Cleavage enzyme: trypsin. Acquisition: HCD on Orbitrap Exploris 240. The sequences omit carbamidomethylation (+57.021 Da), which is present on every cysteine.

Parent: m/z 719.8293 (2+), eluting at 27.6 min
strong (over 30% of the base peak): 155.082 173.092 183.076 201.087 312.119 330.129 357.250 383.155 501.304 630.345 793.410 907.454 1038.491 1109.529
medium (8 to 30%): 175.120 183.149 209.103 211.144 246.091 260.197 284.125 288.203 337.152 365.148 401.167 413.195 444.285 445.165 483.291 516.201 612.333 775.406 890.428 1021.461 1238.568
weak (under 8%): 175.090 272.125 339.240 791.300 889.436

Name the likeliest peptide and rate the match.
- EAEAMNYEGSPIK [99%]

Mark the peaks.
173.092	a2
183.076	b2-H2O
183.149	int. PI-CO
201.087	b2
211.144	int. PI
246.091	int. MN
260.197	y2
272.125	int. AEA
312.119	b3-H2O
330.129	b3
339.240	y3-H2O
357.250	y3
383.155	b4-H2O
401.167	b4
444.285	y4
483.291	y5-H2O
501.304	y5
612.333	y6-H2O
630.345	y6
775.406	y7-H2O
791.300	b7-H2O
793.410	y7
889.436	y8-H2O
890.428	y8-NH3
907.454	y8
1021.461	y9-NH3
1038.491	y9
1109.529	y10
1238.568	y11

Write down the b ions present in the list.
b2, b3 and b4.

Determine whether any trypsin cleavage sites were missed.
Zero missed sites.

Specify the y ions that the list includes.
y2, y3, y4, y5, y6, y7, y8, y9, y10 and y11.

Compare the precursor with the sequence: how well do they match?
Since the calculated m/z is 719.8296, the error works out to -0.4 ppm.